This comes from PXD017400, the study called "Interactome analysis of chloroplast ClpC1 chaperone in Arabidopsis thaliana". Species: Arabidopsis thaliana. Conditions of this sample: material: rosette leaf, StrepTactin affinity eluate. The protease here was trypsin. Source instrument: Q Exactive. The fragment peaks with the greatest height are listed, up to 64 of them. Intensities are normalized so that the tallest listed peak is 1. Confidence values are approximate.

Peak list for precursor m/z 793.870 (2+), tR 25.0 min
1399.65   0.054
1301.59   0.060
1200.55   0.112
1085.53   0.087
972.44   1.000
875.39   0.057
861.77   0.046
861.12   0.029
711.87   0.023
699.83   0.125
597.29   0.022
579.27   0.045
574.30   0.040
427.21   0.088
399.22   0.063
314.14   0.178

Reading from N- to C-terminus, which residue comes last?
The residue is arginine (R).

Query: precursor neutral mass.
That works out to 1585.725 Da: (m/z − 1.00728) × 2.

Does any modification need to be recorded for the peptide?
Negative.

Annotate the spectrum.
m/z 972.44: y9+
m/z 314.14: int(PTD)
m/z 699.83: y13++
m/z 1200.55: y11+
m/z 1085.53: y10+
m/z 1301.59: y12+
m/z 875.39: y8+
m/z 574.30: y5+
m/z 597.29: b6-H2O+

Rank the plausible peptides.
STPTDLPGEDVADNR, near certain

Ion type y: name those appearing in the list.
y5, y8, y9, y10, y11, y12 and y13.

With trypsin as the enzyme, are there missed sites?
Count: 0.

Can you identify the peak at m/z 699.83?
The ion y13++ accounts for m/z 699.83: the last 13 residues (PTDLPGEDVADNR), charge 2+.

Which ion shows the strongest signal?
The peak at m/z 972.44 is assigned to y9+, which represents the last 9 residues (PGEDVADNR), charge 1+.